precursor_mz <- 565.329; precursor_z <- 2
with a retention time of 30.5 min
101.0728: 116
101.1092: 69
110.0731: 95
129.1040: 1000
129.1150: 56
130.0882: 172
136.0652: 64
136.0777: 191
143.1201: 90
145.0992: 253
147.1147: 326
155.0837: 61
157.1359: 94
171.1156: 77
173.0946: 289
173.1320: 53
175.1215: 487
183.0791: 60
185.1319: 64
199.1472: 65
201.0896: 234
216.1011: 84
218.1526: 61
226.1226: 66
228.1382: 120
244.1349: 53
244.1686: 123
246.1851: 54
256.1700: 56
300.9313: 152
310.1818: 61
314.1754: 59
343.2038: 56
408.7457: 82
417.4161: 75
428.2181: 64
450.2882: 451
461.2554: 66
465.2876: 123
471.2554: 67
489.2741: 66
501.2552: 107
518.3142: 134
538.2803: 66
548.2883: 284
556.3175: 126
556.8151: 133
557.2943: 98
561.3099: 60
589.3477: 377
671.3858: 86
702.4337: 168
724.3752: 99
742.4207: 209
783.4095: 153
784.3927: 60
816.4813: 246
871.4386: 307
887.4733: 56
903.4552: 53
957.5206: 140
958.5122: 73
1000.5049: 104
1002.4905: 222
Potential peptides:
  EALNLATNRK	high, 99%
PTMs: none
Theoretical neutral mass: 1128.6251 Da
Backbone bonds with an ion: 6 of 9
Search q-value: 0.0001
Precursor neutral mass: 1128.643 Da
Residues whose order the peaks leave open: E1-A2, T7-R9
Fragment assignments:
101.1092 imm K
129.1040 y1-H2O
129.1150 imm R
130.0882 y1-NH3
147.1147 y1
173.0946 a2
183.0791 b2-H2O
201.0896 b2
314.1754 b3
343.2038 y6-NH3^2+
408.7457 y7^2+
428.2181 b4
465.2876 y8^2+
518.3142 y4
556.3175 p-H2O^2+
556.8151 p-NH3^2+
589.3477 y5
702.4337 y6
816.4813 y7
Likely interfering peptide: KMFYNNSVK, 2+, precursor 565.80. Ions: y2 246.1851, y5 561.3099, y6 724.3752, y7 871.4386, y8 1002.4905

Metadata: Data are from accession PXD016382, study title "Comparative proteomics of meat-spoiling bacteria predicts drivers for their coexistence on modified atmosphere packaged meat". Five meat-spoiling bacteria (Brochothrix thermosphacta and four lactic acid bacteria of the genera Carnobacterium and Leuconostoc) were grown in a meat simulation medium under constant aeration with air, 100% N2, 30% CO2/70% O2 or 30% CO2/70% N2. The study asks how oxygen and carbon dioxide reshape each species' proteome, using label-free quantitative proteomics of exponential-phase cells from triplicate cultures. Sample conditions: material: bacterial cells; medium: meat simulation medium; time: exponential growth phase. Proteolytic enzyme: trypsin. Precursors were fragmented using HCD; instrument: Q Exactive HF-X.